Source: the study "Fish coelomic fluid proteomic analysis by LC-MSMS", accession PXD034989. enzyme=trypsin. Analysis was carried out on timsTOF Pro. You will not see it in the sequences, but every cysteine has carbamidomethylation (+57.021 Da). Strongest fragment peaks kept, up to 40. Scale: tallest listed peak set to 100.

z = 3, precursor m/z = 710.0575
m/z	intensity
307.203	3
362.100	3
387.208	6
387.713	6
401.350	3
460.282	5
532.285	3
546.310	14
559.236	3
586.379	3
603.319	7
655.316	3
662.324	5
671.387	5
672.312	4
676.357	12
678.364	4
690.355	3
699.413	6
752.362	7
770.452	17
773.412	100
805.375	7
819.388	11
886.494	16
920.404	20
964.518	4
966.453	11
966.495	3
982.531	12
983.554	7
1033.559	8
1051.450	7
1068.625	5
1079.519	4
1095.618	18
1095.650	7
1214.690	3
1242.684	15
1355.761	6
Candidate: KPVFIGGAPDLFLPESIATR
Estimated probability: 90%
Next best: none
Molecular formula: C100H158N24O27
Mass error: -10.4 ppm
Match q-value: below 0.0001
From protein: Laminin subunit alpha-4 (lama4, A0A8D0DC37)
Annotated peaks:
387.208	y7 2+
460.282	y4
676.357	y6
699.413	b7
770.452	b8
773.412	y7
886.494	y8
964.518	b10-H2O
982.531	b10
1033.559	y9
1095.618	b11
1214.690	a12
1242.684	b12
1355.761	b13
Apparently also in the isolation window: KDEADIFFLMDDSGSIGNR, 3+, precursor 710.66. Ions: y6 603.319, b6 672.312, y8 805.375, b7 819.388, y9 920.404, b8 966.453